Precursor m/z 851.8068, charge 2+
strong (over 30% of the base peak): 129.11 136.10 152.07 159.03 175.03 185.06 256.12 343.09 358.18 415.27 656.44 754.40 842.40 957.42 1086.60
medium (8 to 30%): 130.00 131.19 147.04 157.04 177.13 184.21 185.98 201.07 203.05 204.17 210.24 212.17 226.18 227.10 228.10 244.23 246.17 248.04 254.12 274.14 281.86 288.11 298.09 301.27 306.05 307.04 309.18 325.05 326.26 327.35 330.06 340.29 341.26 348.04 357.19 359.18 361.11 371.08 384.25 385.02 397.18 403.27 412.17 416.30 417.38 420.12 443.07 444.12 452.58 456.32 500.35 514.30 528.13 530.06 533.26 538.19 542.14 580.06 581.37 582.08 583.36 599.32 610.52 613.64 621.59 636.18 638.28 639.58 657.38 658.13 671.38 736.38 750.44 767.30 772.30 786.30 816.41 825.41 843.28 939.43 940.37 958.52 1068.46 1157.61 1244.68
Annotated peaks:
m/z 147.04: y1+ +K
m/z 204.17: y2+ +G
m/z 358.18: y4+ +PG
m/z 415.27: y5+ +G
m/z 754.40: y8+ +GS(ph)D
m/z 940.37: y10+ +GE
m/z 203.05: b2+ +DS
m/z 274.14: b3+ +A
m/z 361.11: b4+ +S
m/z 129.11: y1-H2O+
m/z 599.32: y7-H3PO4+
m/z 656.44: y8-H3PO4+
m/z 842.40: y10-H3PO4+
m/z 957.42: y11-H3PO4+
m/z 1086.60: y12-H3PO4+
m/z 185.06: b2-H2O+
m/z 256.12: b3-H2O+
m/z 343.09: b4-H2O+
m/z 175.03: a2+
m/z 246.17: a3+
m/z 416.30: y5+ iso1
m/z 657.38: y8-H3PO4+ iso1
m/z 843.28: y10-H3PO4+ iso1
m/z 958.52: y11-H3PO4+ iso1
Peptide call: DSASSAEDGEGS(ph)DGPGGK [0.99]
Mods: phosphorylation on S12
Formula: C61H96N19O36P
Calculated mass: 1701.6003 Da
Mass error: -0.7 ppm
Bonds covered: 9 of 17
From protein: Sterile alpha motif domain-containing protein 14 (Samd14, Q8K070)
Species: Mus musculus
Observed mass: 1701.599 Da
Order taken from the database: D1-S2, S5-D8, G9-E10, G11-D13, P15-G16

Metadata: The sample derives from Mus musculus. Which instrument? Orbitrap Fusion Lumos. Fragment tolerance: 0.5 m/z.